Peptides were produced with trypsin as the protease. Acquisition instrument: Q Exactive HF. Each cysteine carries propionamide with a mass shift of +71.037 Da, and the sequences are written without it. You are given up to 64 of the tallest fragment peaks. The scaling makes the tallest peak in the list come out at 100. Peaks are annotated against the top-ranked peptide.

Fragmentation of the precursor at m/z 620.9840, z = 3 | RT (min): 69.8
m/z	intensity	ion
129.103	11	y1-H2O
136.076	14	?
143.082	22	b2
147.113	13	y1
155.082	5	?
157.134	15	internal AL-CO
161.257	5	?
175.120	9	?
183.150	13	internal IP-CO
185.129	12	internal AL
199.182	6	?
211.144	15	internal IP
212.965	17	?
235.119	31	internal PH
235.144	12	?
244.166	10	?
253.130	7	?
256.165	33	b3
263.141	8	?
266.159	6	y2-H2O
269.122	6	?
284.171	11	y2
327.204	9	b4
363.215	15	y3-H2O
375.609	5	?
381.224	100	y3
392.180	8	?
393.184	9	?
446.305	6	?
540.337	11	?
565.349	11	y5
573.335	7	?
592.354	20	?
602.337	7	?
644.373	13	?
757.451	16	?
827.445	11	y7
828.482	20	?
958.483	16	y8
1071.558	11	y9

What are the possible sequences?
AALAGGTTM(ox)IMDFAIPHK
Certainty: 99%